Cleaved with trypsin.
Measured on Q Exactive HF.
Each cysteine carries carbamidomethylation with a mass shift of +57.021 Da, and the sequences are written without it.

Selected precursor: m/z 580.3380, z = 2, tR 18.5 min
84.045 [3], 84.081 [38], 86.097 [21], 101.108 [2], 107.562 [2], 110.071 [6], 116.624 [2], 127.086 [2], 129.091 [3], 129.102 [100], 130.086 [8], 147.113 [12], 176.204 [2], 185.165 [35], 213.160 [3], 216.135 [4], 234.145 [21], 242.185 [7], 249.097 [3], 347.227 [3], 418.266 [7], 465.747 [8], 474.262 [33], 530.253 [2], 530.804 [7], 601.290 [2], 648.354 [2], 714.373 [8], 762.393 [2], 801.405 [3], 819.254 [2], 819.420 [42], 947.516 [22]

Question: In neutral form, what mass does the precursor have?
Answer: 1158.661 Da; that is (m/z − 1.00728) times 2.

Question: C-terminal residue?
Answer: Lysine [K].

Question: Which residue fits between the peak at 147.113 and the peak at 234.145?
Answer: Taking the difference yields 87.032, in agreement with serine (S), residue mass 87.032.

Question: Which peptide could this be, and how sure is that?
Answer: VLKGNTEALSK [0.99]

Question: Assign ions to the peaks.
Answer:
* 147.113 = y1
* 234.145 = y2
* 347.227 = y3
* 418.266 = y4
* 648.354 = y6
* 762.393 = y7
* 819.420 = y8
* 947.516 = y9
* 474.262 = y9²⁺
* 530.804 = y10²⁺
* 213.160 = b2
* 129.102 = y1-H2O
* 130.086 = y1-NH3
* 216.135 = y2-H2O
* 801.405 = y8-H2O
* 465.747 = y9-NH3²⁺
* 185.165 = a2
* 242.185 = internal-LK
* 84.045 = imm(E-H2O)
* 84.081 = imm(K-NH3)
* 86.097 = imm(L/I)
* 101.108 = imm(K)

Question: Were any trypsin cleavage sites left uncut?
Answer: 1, after K3.